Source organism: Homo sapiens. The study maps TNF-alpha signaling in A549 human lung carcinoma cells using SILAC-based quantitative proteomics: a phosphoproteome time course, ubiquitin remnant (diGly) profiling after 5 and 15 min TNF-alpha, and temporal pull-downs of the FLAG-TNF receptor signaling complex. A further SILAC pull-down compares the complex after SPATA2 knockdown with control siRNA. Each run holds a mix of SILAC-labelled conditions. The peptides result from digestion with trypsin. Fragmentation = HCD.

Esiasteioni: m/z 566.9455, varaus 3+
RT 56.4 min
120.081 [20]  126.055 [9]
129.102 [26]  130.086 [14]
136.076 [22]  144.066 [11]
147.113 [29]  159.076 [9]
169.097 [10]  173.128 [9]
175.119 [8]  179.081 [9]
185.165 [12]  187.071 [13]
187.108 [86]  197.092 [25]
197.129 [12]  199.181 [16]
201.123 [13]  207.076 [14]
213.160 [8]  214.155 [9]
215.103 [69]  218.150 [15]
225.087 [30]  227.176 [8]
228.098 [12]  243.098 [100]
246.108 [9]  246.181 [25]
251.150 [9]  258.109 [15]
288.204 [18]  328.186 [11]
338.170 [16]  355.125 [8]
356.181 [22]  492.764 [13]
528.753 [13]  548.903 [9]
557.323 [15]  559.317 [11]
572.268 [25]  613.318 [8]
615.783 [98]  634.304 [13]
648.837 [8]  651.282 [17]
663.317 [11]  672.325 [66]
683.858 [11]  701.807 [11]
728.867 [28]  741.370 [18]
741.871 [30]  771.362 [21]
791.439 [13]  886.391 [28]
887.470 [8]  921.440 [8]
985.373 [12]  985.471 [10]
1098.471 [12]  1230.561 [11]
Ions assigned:
ion	m/z
y1 +K	147.113
y2 +V	246.181
y6	634.304
y7 +H	771.362
y8 +D	886.391
y10(2+) +AV	528.753
y11(2+) +S	572.268
y12 +S	1230.561
y12(2+)	615.783
y13(2+) +L	672.325
y14(2+) +L	728.867
b2 +(ac)-EA	243.098
b3 +L	356.181
y1-H2O	129.102
y1-NH3	130.086
y13-H2O(2+)	663.317
b2-H2O	225.087
b3-H2O	338.170
a1	144.066
a2	215.103
a3	328.186
internal SA	159.076
internal LS-CO	173.128
internal LL-CO	199.181
internal LS	201.123
internal LL	227.176
internal SSA-H2O	228.098
internal SSA	246.108
Putative peptide: (ac)-EALLSSAVDHGSDEVK
Match confidence: 0.99
Modifications: acetylation on the N-terminus; Chemical formula: C71H115N19O29; Calculated monoisotopic mass: 1697.8108 Da; Precursor error: +2.3 ppm; Bond coverage: 10 of 15; Protein match: T-complex protein 1 subunit beta (CCT2, P78371); Order taken from the database: E1-A2, A7-V8, G11-E14